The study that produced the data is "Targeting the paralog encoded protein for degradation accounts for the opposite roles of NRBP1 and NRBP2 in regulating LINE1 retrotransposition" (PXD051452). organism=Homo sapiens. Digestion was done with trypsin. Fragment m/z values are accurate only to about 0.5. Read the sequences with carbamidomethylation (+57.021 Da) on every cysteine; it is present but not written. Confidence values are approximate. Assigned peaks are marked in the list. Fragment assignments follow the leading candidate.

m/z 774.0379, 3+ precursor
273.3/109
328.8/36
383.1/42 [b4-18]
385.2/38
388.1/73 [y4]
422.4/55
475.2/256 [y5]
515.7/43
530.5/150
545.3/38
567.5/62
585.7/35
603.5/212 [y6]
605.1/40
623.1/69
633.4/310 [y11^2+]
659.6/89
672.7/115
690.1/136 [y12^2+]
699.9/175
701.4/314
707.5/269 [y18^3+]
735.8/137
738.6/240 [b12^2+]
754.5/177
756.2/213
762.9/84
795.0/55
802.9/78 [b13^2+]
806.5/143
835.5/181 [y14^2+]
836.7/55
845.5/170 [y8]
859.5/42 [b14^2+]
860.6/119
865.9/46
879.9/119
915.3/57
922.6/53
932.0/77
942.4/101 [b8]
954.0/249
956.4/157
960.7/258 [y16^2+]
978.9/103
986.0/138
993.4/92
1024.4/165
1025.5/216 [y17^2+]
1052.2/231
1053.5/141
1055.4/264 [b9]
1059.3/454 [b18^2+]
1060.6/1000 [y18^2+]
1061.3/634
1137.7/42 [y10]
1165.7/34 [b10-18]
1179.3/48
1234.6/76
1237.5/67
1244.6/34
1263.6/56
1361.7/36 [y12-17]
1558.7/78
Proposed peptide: AEAESM[Dioxidation]YQIKYEELQSLAGK
Estimated probability: 90%
Elemental formula: C100H158N24O37S | Theoretical neutral mass: 2319.0940 Da | Mass error: -0.9 ppm | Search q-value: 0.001 | Source protein: Keratin, type II cytoskeletal 8 (KRT8, P05787) | Location: 276-295 | Species: Homo sapiens